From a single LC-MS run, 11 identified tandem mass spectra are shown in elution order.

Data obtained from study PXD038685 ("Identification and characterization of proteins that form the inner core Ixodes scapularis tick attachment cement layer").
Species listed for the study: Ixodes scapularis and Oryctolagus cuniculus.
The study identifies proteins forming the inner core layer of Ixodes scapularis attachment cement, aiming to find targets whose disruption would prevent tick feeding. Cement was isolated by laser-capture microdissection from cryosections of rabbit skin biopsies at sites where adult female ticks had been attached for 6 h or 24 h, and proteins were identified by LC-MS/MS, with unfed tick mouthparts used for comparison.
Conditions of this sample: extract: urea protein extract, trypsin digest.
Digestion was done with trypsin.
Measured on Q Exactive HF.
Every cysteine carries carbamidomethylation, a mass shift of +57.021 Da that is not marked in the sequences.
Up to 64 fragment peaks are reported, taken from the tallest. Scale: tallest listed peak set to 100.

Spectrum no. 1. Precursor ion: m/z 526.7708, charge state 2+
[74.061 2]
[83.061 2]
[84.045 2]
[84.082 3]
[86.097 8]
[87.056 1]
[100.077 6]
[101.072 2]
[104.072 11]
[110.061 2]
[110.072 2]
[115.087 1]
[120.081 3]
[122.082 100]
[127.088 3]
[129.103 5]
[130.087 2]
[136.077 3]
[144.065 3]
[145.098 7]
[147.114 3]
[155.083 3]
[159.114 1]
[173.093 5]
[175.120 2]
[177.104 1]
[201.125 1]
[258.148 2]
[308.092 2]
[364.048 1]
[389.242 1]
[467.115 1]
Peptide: ATDQTFLEK
Estimated probability: 90%
PTMs: none; Chemical formula: C46H73N11O17; Bond coverage: 3 of 8; Neutral mass: 1051.527 Da
Ion assignments: 74.061 is T immonium, 84.045 is E-H2O immonium, 84.082 is K-NH3 immonium, 86.097 is L/I immonium, 101.072 is Q immonium, 120.081 is F immonium, 129.103 is y1-H2O, 130.087 is y1-NH3, 145.098 is a2, 147.114 is y1, 155.083 is b2-H2O, 173.093 is b2, 258.148 is y2-H2O, 389.242 is y3

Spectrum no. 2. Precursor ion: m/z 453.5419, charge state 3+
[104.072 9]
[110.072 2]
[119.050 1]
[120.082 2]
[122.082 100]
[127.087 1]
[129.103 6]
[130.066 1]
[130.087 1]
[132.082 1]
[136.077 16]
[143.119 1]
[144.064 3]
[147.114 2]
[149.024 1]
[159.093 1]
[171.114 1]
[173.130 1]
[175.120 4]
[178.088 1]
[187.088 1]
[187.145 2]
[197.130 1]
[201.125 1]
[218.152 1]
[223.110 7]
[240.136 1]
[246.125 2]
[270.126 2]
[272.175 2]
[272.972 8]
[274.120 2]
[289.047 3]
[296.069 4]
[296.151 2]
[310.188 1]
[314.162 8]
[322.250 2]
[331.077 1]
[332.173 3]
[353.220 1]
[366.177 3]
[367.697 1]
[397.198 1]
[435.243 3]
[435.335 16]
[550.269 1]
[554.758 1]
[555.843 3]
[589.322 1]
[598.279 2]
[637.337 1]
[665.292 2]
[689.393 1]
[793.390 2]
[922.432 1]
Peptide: YSWEKDDYPR
Estimated probability: 99%
PTMs: none; Chemical formula: C62H83N15O20; Bond coverage: 9 of 9; Neutral mass: 1357.604 Da
Ion assignments: 136.077 is Y immonium, 159.093 is W immonium, 175.120 is y1, 223.110 is a2, 272.175 is y2, 397.198 is y6^2, 435.243 is y3, 550.269 is y4, 554.758 is y8^2, 598.279 is y9^2, 665.292 is y5, 793.390 is y6, 922.432 is y7

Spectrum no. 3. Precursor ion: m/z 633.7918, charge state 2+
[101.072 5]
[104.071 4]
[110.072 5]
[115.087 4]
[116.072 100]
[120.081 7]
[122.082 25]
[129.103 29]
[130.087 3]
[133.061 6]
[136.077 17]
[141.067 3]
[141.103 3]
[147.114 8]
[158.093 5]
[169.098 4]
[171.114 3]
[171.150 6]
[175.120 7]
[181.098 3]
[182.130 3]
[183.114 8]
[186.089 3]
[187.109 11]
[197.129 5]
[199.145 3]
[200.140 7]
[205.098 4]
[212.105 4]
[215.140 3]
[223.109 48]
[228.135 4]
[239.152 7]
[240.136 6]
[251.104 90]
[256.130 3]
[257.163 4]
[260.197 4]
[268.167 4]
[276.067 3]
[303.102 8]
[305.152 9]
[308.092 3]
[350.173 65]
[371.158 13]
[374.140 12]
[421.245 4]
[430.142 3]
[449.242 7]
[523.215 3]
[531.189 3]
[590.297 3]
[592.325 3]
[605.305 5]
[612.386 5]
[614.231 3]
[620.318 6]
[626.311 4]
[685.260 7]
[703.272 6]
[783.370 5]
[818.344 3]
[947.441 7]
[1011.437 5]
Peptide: SYVVPASDCTAP
Estimated probability: 90%
PTMs: only the fixed ones; Chemical formula: C54H83N13O20S; Bond coverage: 5 of 11; Neutral mass: 1265.569 Da
Ion assignments: 116.072 is y1, 136.077 is Y immonium, 169.098 is y2-H2O, 171.150 is int(VV-CO), 187.109 is y2, 197.129 is int(VP), 199.145 is int(VV), 223.109 is a2, 251.104 is b2, 256.130 is int(PAS), 268.167 is int(VPA), 276.067 is int(DC), 350.173 is b3, 371.158 is int(PASD), 421.245 is a4, 449.242 is b4, 531.189 is int(PASDC), 703.272 is y7-H2O, 818.344 is y8

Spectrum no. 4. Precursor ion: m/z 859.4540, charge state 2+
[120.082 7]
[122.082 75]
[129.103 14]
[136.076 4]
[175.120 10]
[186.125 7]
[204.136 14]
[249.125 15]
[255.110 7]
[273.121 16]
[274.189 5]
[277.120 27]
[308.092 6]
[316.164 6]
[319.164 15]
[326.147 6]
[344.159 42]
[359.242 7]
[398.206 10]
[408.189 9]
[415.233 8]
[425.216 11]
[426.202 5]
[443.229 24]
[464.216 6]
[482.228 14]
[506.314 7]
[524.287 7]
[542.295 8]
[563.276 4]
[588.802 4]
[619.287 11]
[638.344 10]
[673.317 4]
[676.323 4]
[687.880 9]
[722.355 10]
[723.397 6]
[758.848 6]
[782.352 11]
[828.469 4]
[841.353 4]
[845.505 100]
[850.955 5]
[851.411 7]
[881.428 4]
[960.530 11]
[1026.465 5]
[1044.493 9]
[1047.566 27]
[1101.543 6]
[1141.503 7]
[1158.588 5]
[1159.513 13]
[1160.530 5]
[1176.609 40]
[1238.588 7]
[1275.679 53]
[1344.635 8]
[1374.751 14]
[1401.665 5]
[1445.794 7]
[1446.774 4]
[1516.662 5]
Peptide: GSQAVVESDPNKFALR
Estimated probability: 99%
PTMs: none; Chemical formula: C74H120N22O25; Bond coverage: 10 of 15; Neutral mass: 1716.893 Da
Ion assignments: 120.082 is F immonium, 175.120 is y1, 255.110 is b3-H2O, 273.121 is b3, 316.164 is a4, 326.147 is b4-H2O, 344.159 is b4, 359.242 is y3, 415.233 is a5, 425.216 is b5-H2O, 426.202 is b5-NH3, 443.229 is b5, 506.314 is y4, 524.287 is y9^2, 542.295 is b6, 638.344 is y11^2, 687.880 is y12^2, 723.397 is y13^2, 845.505 is y7, 960.530 is y8, 1047.566 is y9, 1158.588 is y10-H2O, 1176.609 is y10, 1275.679 is y11, 1374.751 is y12, 1445.794 is y13

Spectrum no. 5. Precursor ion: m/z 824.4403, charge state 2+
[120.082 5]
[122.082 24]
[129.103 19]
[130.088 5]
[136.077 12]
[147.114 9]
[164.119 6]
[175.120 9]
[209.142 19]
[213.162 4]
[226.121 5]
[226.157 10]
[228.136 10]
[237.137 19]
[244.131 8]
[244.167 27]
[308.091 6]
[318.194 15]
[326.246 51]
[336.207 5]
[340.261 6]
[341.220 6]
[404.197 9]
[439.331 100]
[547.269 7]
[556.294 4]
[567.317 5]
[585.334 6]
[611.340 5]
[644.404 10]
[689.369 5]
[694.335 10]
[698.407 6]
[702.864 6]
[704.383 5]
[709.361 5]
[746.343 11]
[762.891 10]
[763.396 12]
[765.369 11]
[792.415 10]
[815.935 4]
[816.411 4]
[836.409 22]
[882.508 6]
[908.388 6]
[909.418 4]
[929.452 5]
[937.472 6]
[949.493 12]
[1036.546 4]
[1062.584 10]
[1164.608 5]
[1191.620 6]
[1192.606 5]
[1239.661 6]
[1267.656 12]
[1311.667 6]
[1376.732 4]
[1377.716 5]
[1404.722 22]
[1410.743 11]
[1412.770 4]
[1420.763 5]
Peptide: VQLFYDRTPFHPK
Estimated probability: 99%
PTMs: none; Chemical formula: C79H114N20O19; Bond coverage: 6 of 12; Neutral mass: 1646.866 Da
Ion assignments: 120.082 is F immonium, 129.103 is y1-H2O, 130.088 is y1-NH3, 136.077 is Y immonium, 147.114 is y1, 226.157 is y2-H2O, 228.136 is b2, 244.167 is y2, 341.220 is b3, 702.864 is b11^2, 815.935 is prec-NH3^2, 882.508 is y7, 1239.661 is a10, 1267.656 is b10, 1404.722 is b11, 1420.763 is y11
Further peaks fit a co-eluting peptide: LVDKELIAAGFSNNR/2 at m/z 823.96, with 175.120 is y1, 213.162 is b2, 694.335 is y6, 765.369 is y7, 836.409 is y8, 949.493 is y9, 1062.584 is y10, 1191.620 is y11

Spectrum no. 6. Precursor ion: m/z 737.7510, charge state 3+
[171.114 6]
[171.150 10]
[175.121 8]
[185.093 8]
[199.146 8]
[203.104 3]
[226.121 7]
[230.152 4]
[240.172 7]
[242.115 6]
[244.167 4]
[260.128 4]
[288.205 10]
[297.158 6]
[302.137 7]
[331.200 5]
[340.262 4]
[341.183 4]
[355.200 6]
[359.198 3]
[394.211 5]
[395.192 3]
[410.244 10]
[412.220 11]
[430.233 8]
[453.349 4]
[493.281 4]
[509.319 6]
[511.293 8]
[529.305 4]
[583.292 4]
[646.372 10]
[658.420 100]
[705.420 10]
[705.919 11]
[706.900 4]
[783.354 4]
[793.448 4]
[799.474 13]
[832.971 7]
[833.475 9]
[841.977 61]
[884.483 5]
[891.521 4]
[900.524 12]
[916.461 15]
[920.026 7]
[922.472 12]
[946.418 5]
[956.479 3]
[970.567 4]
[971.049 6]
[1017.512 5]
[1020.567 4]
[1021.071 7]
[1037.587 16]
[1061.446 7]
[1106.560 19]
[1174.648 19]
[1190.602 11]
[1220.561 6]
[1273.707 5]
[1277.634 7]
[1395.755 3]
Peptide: AVTTGVPGAALVHHTPTLAELR
Estimated probability: 99%
PTMs: none; Chemical formula: C98H163N29O29; Bond coverage: 11 of 21; Neutral mass: 2210.231 Da
Ion assignments: 171.114 is b2, 175.121 is y1, 226.121 is int(PGA), 242.115 is int(TTG-H2O), 244.167 is a3, 260.128 is int(TTG), 288.205 is y2, 297.158 is int(PGAA), 355.200 is b4-H2O, 359.198 is int(VTTG), 410.244 is int(PGAAL), 412.220 is b5-H2O, 430.233 is b5, 511.293 is b6-H2O, 529.305 is b6, 706.900 is b15^2, 793.448 is y15^2, 799.474 is y7, 832.971 is y16-H2O^2, 833.475 is y16-NH3^2, 841.977 is y16^2, 891.521 is y17^2, 900.524 is y8, 920.026 is y18^2, 1020.567 is y9-NH3, 1021.071 is y20^2, 1037.587 is y9, 1273.707 is y11

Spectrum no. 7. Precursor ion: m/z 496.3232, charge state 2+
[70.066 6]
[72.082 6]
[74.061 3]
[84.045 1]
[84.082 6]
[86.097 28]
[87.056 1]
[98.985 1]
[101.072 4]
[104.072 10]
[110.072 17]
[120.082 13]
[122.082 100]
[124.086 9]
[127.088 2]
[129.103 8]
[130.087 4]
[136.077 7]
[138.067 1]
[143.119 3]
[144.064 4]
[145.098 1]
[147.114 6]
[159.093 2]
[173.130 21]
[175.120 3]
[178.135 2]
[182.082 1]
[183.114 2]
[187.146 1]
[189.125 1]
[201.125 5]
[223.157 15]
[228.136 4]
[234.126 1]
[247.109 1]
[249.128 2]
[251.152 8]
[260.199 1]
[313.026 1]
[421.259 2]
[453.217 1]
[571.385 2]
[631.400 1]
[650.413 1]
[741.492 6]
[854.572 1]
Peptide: HIGLPLTIK
Estimated probability: 99%
PTMs: none; Chemical formula: C47H82N12O11; Bond coverage: 6 of 8; Neutral mass: 990.632 Da
Ion assignments: 70.066 is P immonium, 74.061 is T immonium, 84.082 is K-NH3 immonium, 86.097 is L/I immonium, 110.072 is H immonium, 129.103 is y1-H2O, 130.087 is y1-NH3, 147.114 is y1, 223.157 is a2, 251.152 is b2, 260.199 is y2, 421.259 is b4, 571.385 is y5, 631.400 is b6, 741.492 is y7, 854.572 is y8

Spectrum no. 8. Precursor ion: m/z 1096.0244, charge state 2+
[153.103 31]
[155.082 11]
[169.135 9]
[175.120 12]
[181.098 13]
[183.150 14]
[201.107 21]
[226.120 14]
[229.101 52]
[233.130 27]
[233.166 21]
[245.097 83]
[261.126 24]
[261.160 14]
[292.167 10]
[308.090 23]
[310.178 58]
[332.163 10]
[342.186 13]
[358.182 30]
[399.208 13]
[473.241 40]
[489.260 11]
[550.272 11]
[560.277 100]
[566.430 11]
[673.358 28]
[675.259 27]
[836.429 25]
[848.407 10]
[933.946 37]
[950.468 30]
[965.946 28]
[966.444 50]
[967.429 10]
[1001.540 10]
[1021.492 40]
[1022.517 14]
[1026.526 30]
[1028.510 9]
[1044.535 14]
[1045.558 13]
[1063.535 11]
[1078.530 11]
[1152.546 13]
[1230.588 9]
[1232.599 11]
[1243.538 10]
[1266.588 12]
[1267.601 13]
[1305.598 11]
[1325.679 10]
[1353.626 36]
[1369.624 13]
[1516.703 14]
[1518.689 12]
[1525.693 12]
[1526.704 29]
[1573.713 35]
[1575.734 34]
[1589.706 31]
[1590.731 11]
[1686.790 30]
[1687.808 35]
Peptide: IFPM(ox)LGYSNMANYISYYK
Estimated probability: 99%
PTMs: oxidation on M4; Chemical formula: C103H147N21O28S2; Bond coverage: 14 of 17; Neutral mass: 2190.034 Da
Ion assignments: 233.166 is a2, 261.160 is b2, 292.167 is y2-H2O, 310.178 is y2, 358.182 is int(PM(ox)L), 473.241 is y3, 560.277 is y4, 673.358 is y5, 836.429 is y6, 933.946 is y16-CH4SO^2, 950.468 is y7, 965.946 is y16^2, 966.444 is y16^2 M+1, 1021.492 is y8, 1152.546 is y9, 1266.588 is y10, 1267.601 is y10 M+1, 1353.626 is y11, 1516.703 is y12, 1518.689 is b13, 1573.713 is y13, 1686.790 is y14

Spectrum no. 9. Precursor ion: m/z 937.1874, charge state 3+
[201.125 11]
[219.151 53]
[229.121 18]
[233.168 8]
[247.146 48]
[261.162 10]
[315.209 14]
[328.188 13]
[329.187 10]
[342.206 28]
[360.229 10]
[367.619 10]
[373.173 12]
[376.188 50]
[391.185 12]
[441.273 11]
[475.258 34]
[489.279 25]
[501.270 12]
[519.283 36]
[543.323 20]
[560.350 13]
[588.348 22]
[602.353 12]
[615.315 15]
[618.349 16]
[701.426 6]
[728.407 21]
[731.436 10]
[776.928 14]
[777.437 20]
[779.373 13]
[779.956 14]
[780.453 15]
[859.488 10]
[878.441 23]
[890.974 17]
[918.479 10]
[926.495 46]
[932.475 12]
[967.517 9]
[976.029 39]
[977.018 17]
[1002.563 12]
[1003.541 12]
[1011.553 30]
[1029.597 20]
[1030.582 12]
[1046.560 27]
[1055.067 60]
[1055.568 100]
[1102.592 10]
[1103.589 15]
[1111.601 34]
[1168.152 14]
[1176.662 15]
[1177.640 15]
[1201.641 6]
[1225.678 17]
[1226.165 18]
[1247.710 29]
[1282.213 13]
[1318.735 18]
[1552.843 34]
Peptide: VFLDLLSAVANNPHAAFGLQLVKEDK
Estimated probability: 99%
PTMs: none; Chemical formula: C129H205N33O37; Bond coverage: 20 of 25; Neutral mass: 2808.540 Da
Ion assignments: 201.125 is int(LS), 219.151 is a2, 229.121 is int(LD), 233.168 is int(FL-CO), 247.146 is b2, 261.162 is int(FL), 329.187 is int(SAVA), 342.206 is int(LDL), 360.229 is b3, 373.173 is y3-H2O, 376.188 is int(FLD), 391.185 is y3, 475.258 is b4, 501.270 is y4-H2O, 519.283 is y4, 560.350 is a5, 588.348 is b5, 618.349 is y5, 701.426 is b6, 728.407 is y13^2, 731.436 is y6, 776.928 is y14^2, 859.488 is b8, 890.974 is b17^2, 926.495 is y17^2, 967.517 is b19-NH3^2, 976.029 is b19^2, 1002.563 is y19-H2O^2, 1011.553 is y19^2, 1029.597 is b10, 1046.560 is y20-NH3^2, 1055.067 is y20^2, 1055.568 is y20^2 M+1, 1102.592 is y21-H2O^2, 1111.601 is y21^2, 1168.152 is y22^2, 1176.662 is y10, 1225.678 is y23^2, 1247.710 is y11, 1282.213 is y24^2, 1318.735 is y12, 1552.843 is y14

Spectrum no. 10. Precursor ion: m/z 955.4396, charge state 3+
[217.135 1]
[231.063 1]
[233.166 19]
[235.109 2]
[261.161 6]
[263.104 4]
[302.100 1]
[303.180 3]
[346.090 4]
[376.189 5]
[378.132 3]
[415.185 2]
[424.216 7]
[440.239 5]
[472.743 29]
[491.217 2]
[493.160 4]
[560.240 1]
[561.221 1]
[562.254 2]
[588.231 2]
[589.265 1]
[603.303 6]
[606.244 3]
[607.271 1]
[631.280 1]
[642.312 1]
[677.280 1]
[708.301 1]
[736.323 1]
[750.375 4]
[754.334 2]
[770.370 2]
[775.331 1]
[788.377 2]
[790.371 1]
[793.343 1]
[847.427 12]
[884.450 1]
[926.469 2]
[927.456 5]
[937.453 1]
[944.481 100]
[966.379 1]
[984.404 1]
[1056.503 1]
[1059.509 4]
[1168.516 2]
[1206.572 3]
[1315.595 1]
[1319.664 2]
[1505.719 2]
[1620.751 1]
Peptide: LFDDDFGSSFLDGELFDPPFYHQR
Estimated probability: 99%
PTMs: none; Chemical formula: C134H178N30O41; Bond coverage: 17 of 23; Neutral mass: 2863.297 Da
Ion assignments: 231.063 is int(DD), 233.166 is a2, 235.109 is int(SF), 261.161 is b2, 263.104 is int(FD), 302.100 is int(DGE), 303.180 is y2, 346.090 is int(DDD), 376.189 is b3, 378.132 is int(FDD), 415.185 is int(LDGE), 424.216 is y6^2, 440.239 is y3, 472.743 is y7^2, 491.217 is b4, 493.160 is int(FDDD), 588.231 is b5-H2O, 603.303 is y4, 606.244 is b5, 642.312 is int(PPFYH), 750.375 is y5, 770.370 is int(PPFYHQ), 847.427 is y6, 927.456 is y7-NH3, 944.481 is y7, 984.404 is b9, 1056.503 is y18^2, 1059.509 is y8, 1206.572 is y9, 1319.664 is y10, 1505.719 is y12, 1620.751 is y13

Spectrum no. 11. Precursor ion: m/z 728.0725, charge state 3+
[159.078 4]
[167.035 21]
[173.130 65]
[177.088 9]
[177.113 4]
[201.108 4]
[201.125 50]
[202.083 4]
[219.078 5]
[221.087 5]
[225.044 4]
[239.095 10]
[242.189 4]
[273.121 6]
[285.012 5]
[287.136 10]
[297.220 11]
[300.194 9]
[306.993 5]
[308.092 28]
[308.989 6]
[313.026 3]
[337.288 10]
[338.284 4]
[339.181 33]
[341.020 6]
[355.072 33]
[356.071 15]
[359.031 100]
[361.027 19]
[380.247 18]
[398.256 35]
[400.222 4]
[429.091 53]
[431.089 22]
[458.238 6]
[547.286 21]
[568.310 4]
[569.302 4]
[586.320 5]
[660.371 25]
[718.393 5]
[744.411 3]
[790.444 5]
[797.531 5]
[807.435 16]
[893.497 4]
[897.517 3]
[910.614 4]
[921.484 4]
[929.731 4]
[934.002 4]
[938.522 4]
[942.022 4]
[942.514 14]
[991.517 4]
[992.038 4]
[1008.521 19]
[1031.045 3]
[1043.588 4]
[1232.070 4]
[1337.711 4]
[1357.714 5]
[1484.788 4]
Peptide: SLVTNAIKSFLSNFLKGAGGSA
Estimated probability: 90%
PTMs: none; Chemical formula: C98H160N26O30; Bond coverage: 9 of 21; Neutral mass: 2181.196 Da
Ion assignments: 159.078 is y2-H2O, 173.130 is a2, 177.088 is y2, 201.125 is b2, 202.083 is int(GGS), 273.121 is y4-H2O, 287.136 is int(TNA), 300.194 is b3, 400.222 is int(TNAI), 547.286 is y7, 568.310 is b6-H2O, 569.302 is b6-NH3, 586.320 is b6, 660.371 is y8, 807.435 is y9, 897.517 is b9-NH3, 921.484 is y10, 1008.521 is y11, 1043.588 is b10-H2O